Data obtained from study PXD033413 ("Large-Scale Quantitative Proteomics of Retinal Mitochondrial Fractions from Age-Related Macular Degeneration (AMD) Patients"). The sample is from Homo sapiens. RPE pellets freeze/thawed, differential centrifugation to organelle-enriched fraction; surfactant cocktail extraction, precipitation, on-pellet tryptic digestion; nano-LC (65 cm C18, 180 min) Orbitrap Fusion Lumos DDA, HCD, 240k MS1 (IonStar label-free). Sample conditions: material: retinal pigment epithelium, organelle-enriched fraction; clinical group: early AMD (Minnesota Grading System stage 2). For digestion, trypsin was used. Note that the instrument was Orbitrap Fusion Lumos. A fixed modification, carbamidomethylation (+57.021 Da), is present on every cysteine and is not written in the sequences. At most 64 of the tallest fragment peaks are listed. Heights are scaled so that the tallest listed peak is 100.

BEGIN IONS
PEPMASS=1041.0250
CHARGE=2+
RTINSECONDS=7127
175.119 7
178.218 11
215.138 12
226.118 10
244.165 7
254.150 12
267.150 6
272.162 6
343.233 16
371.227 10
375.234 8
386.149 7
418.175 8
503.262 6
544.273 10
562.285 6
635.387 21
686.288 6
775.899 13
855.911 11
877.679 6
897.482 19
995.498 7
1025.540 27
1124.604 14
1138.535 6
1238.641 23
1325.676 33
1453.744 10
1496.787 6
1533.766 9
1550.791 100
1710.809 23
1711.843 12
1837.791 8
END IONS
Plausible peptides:
1. LTGVCPQSNVQFDFLTVR, probability 99%
Chemical formula: C92H145N25O28S
Theoretical neutral mass: 2080.0412 Da
Matched intensity: 82%
Bond coverage: 13 of 17
Residues whose order the peaks leave open: L1-T2, F12-D13, F14-L15, T16-V17
Peak labels:
175.119  y1
375.234  y3
635.387  y5
897.482  y7
1025.540  y8
1124.604  y9
1238.641  y10
1325.676  y11
1453.744  y12
1550.791  y13
775.899  y13++
1710.809  y14
855.911  y14++
215.138  b2
272.162  b3
371.227  b4
1533.766  y13-NH3
254.150  b3-H2O
244.165  a3
343.233  a4
226.118  int(PQ)
386.149  int(CPQ)
418.175  int(TGVC)